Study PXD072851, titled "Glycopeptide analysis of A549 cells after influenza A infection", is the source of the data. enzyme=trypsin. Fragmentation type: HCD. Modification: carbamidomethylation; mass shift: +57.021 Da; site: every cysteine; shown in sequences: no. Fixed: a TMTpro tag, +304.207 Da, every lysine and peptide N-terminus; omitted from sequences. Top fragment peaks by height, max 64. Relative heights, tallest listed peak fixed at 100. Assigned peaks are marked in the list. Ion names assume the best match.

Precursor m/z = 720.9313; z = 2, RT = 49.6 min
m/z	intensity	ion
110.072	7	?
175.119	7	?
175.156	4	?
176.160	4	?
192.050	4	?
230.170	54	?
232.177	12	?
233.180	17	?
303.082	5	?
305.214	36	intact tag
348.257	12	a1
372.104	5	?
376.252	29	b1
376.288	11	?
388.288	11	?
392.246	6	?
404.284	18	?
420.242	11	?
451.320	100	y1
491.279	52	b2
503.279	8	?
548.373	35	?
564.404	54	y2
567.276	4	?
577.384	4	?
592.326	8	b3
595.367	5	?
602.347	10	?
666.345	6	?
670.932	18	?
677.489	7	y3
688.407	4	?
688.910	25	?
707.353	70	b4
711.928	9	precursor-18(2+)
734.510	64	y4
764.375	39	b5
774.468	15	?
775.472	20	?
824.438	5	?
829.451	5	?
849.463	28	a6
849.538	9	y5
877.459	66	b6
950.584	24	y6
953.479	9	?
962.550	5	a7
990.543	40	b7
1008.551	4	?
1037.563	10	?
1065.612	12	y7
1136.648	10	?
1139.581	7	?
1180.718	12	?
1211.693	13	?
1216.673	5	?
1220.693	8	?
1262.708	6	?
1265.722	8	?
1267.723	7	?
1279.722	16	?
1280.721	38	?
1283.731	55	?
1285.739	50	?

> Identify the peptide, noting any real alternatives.
ADTN[Deamidated]GIIK (secure)

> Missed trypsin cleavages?
None present.

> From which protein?
ATP-dependent RNA helicase DDX19A (DDX19A, Q9NUU7, Homo sapiens), residues 32 to 39.

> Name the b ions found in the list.
b1, b2, b3, b4, b5, b6 and b7.